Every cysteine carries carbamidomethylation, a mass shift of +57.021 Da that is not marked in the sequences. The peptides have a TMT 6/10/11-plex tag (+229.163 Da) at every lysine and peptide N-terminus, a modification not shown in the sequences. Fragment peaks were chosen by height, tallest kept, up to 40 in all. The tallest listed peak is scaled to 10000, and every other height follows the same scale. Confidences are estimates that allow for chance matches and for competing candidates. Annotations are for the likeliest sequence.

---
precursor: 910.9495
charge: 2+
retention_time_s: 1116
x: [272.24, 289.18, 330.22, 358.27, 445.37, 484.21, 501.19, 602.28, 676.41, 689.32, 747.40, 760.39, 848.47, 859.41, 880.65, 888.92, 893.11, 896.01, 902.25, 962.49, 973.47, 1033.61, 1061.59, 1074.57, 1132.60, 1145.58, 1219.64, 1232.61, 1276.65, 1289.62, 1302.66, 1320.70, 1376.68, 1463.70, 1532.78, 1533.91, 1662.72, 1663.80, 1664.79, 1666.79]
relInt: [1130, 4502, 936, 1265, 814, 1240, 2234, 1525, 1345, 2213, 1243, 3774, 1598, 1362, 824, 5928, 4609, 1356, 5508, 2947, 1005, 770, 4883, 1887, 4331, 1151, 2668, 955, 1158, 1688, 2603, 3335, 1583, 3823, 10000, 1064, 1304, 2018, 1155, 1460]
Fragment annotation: 289.18 y2 +NR | 501.19 y4 +PD | 602.28 y5 +T | 689.32 y6 +S | 760.39 y7 +A | 859.41 y8 +V | 973.47 y9 +N | 1074.57 y10 +T | 1145.58 y11 +A | 1232.61 y12 +S | 1289.62 y13 +G | 1376.68 y14 +S | 1463.70 y15 +S | 358.27 b1 +Q | 445.37 b2 +S | 676.41 b5 +SGS | 747.40 b6 +A | 848.47 b7 +T | 962.49 b8 +N | 1061.59 b9 +V | 1132.60 b10 +A | 1219.64 b11 +S | 1320.70 b12 +T | 1532.78 b14 +PD | 272.24 y2-NH3 | 484.21 y4-NH3 | 1302.66 b12-H2O | 330.22 a1 | 1033.61 a9 | 902.25 p-H2O(2+) | 1533.91 b14+i
What it could be:
1) QSSGSATNVASTPDNR, 0.99
Elemental formula: C69[13C]4H122N23[15N]O30 | Calculated monoisotopic mass: 1819.8863 Da | Share of listed intensity explained: 79% | Protein match: CLIP-associating protein 1 (CLASP1, Q7Z460) | Location: 645-660 | Neutral mass: 1819.884 Da | Order not fixed by the main ion series: P13-D14, N15-R16

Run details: Taxon: Homo sapiens. Sample conditions: fraction: 5. The digestion used trypsin. Instrument: Orbitrap Fusion Lumos, CID. Fragment tolerance: 0.5 m/z.